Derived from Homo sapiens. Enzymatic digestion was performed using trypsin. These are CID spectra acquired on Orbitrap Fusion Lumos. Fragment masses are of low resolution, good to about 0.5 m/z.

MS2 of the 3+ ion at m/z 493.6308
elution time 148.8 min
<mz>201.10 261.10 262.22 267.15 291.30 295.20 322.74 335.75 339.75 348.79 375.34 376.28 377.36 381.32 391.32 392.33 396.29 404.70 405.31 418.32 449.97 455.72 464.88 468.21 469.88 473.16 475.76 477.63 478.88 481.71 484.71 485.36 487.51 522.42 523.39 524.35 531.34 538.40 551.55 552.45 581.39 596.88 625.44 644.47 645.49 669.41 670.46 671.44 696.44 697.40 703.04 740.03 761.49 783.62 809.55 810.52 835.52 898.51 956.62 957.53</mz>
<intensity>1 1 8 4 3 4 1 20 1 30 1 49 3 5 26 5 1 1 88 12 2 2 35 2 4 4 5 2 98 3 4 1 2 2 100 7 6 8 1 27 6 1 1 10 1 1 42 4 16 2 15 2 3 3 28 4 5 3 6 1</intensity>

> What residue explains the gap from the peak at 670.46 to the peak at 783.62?
Taking the difference yields 113.16, in agreement with leucine or isoleucine (L/I), residue mass 113.08.

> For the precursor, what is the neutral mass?
1477.871 Da, calculated as (m/z − 1.00728) × 3.

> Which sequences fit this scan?
(tmt)-HTLDIFFK(tmt)
Match confidence: 99%

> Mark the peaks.
| m/z | ion |
|---|---|
| 376.28 | y1 |
| 523.39 | y2 |
| 262.22 | y2(2+) |
| 670.46 | y3 |
| 335.75 | y3(2+) |
| 783.62 | y4 |
| 898.51 | y5 |
| 581.39 | b3 |
| 291.30 | b3(2+) |
| 696.44 | b4 |
| 348.79 | b4(2+) |
| 809.55 | b5 |
| 405.31 | b5(2+) |
| 956.62 | b6 |
| 478.88 | b6(2+) |
| 552.45 | b7(2+) |
| 469.88 | b6-H2O(2+) |
| 377.36 | y1 M+1 |
| 524.35 | y2 M+1 |
| 671.44 | y3 M+1 |
| 697.40 | b4 M+1 |
| 810.52 | b5 M+1 |
| 957.53 | b6 M+1 |

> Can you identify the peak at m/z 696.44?
The peak at m/z 696.44 comes from b4, that is, the first 4 residues (HTLD), charge 1+.

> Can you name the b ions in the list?
b3, b4, b5, b6 and b7.